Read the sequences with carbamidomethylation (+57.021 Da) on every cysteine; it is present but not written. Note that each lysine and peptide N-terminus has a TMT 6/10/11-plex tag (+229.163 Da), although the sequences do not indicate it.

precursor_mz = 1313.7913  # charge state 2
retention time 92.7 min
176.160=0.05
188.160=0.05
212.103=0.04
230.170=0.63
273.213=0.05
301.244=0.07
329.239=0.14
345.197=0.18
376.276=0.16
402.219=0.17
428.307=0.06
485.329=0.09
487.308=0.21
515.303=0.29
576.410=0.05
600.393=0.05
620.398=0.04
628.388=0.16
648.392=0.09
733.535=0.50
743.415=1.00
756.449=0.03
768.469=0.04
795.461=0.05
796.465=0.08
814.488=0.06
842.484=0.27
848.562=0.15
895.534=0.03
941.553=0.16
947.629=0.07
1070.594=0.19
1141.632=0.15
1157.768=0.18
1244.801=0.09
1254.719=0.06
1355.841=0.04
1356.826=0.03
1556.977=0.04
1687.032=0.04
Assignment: DGLLDVVEALQSPLVDKK (confidence 99%)
Modifications: only the fixed ones
Formula: C110[13C]12H207N24[15N]3O35
Calculated mass: 2625.5562 Da
Precursor error: +4.5 ppm
Matched intensity: 82%
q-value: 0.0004
From protein: Acyl-coenzyme A thioesterase 2, mitochondrial (Acot2, Q9QYR9)
Residues: 328-345
Taxon: Mus musculus
Observed mass: 2625.568 Da
Fragment matches: y1 +K 376.276 | y2 +K 733.535 | y3 +D 848.562 | y4 +V 947.629 | y6 +PL 1157.768 | y7 +S 1244.801 | y10 +ALQ 1556.977 | b1 +D 345.197 | b2 +G 402.219 | b3 +L 515.303 | b4 +L 628.388 | b5 +D 743.415 | b6 +V 842.484 | b7 +V 941.553 | b8 +E 1070.594 | b9 +A 1141.632 | b10 +L 1254.719 | y8-17 1355.841 | a3 487.308 | a4 600.393 | a6 814.488 | cleaved tag 230.170

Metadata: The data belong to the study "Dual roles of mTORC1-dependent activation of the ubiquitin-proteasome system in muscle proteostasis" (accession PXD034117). Sample source (organism): Mus musculus. The sample: material: skeletal muscle. The digesting enzyme was trypsin. Instrument: Q Exactive HF.